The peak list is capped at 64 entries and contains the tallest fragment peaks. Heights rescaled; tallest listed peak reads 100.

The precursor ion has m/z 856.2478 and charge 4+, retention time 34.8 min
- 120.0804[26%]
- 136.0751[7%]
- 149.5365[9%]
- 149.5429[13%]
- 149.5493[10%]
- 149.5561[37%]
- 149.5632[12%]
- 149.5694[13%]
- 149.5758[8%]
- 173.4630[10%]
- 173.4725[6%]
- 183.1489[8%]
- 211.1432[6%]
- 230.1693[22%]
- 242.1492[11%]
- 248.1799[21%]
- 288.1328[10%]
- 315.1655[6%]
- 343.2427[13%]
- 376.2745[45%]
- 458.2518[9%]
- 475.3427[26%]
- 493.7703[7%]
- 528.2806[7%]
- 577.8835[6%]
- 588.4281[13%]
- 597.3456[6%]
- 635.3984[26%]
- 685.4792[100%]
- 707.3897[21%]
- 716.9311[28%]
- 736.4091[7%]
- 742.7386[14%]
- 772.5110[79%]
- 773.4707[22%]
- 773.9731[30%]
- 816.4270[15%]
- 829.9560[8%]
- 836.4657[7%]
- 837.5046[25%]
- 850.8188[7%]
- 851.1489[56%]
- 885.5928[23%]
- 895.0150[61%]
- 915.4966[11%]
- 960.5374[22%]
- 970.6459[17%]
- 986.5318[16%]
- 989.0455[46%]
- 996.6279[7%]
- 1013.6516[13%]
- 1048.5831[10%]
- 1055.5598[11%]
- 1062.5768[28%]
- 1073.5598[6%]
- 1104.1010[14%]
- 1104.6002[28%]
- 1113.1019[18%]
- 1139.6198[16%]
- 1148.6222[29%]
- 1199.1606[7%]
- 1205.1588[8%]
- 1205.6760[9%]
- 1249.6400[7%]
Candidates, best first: {"[+229.1629]-GLINK[+229.1629]LD[+57.0215]YIQDMGFTAIQISPIVK[+229.1629]": "45%"}
Fragment annotation:
- 120.0804[26%] "F immonium"
- 136.0751[7%] "Y immonium"
- 149.5365[9%] "none"
- 149.5429[13%] "none"
- 149.5493[10%] "none"
- 149.5561[37%] "none"
- 149.5632[12%] "none"
- 149.5694[13%] "none"
- 149.5758[8%] "none"
- 173.4630[10%] "none"
- 173.4725[6%] "none"
- 183.1489[8%] "internal PI-CO"
- 211.1432[6%] "internal PI"
- 230.1693[22%] "whole tag"
- 242.1492[11%] "internal IQ"
- 248.1799[21%] "none"
- 288.1328[10%] "none"
- 315.1655[6%] "none"
- 343.2427[13%] "y4^2+"
- 376.2745[45%] "y1"
- 458.2518[9%] "none"
- 475.3427[26%] "y2"
- 493.7703[7%] "none"
- 528.2806[7%] "none"
- 577.8835[6%] "none"
- 588.4281[13%] "y3"
- 597.3456[6%] "none"
- 635.3984[26%] "b7^2+"
- 685.4792[100%] "y4"
- 707.3897[21%] "none"
- 716.9311[28%] "b8^2+"
- 736.4091[7%] "none"
- 742.7386[14%] "none"
- 772.5110[79%] "y5"
- 773.4707[22%] "b9^2+"
- 773.9731[30%] "b9^2+ isotope"
- 816.4270[15%] "none"
- 829.9560[8%] "none"
- 836.4657[7%] "none"
- 837.5046[25%] "b10^2+"
- 850.8188[7%] "none"
- 851.1489[56%] "none"
- 885.5928[23%] "y6"
- 895.0150[61%] "b11^2+"
- 915.4966[11%] "none"
- 960.5374[22%] "b12^2+"
- 970.6459[17%] "none"
- 986.5318[16%] "none"
- 989.0455[46%] "b13^2+"
- 996.6279[7%] "y7-NH3"
- 1013.6516[13%] "y7"
- 1048.5831[10%] "none"
- 1055.5598[11%] "none"
- 1062.5768[28%] "b14^2+"
- 1073.5598[6%] "none"
- 1104.1010[14%] "b15-H2O^2+"
- 1104.6002[28%] "b15-H2O^2+ isotope"
- 1113.1019[18%] "b15^2+"
- 1139.6198[16%] "b16-H2O^2+"
- 1148.6222[29%] "b16^2+"
- 1199.1606[7%] "none"
- 1205.1588[8%] "b17^2+"
- 1205.6760[9%] "none"
- 1249.6400[7%] "none"

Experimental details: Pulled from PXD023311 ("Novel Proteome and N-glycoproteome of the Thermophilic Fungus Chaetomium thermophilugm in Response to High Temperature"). The biological material was derived from Thermochaetoides thermophila. Conditions of this sample: strain: CGMCC 3.17990; material: mycelium; medium: CCM medium; time: 3 days growth; temperature: 30, 50 and 55 °C mixed in one TMT set; fraction: 11. The peptides come from proteins digested with trypsin. These are HCD spectra acquired on Q Exactive Plus.